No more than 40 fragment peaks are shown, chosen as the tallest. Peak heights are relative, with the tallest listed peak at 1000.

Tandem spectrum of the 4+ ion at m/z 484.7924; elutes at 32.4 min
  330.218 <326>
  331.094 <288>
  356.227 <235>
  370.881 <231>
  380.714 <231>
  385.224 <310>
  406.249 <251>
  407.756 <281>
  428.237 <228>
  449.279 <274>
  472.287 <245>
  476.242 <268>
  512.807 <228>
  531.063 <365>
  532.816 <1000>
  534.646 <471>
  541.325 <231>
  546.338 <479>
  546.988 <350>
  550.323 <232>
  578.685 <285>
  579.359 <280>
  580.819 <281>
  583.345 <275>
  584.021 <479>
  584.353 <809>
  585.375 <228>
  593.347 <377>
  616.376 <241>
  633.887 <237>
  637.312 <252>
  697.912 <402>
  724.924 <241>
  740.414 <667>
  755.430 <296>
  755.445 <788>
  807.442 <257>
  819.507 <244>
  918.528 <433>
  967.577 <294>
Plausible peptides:
* SVLKNTKTPVKFWFLK (confidence 90%)
PTMs: none; Molecular formula: C95H150N22O21; Theoretical neutral mass: 1935.1346 Da; Share of listed intensity explained: 34%; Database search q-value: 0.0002; Protein match: UDP-glucose:glycoprotein glucosyltransferase 1 (Uggt1, Q6P5E4); Stretches of unproven order: S1-V2, L3-N5, T6-K7, V10-K11, W13-K16
Peak annotations: y8²⁺ 532.816, y14³⁺ isotope 584.353, y5 740.414, y14³⁺ 584.021, y11²⁺ 697.912, y4 593.347, y7 967.577, y9²⁺ 583.345, internal KNTK 472.287, internal LKN 356.227

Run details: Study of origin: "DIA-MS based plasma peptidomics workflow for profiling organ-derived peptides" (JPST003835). The sample was prepared from Mus musculus. Conditions of this sample: material: liver; extract: endogenous peptide extract. Digestion enzyme: none used. Data were collected on timsTOF HT.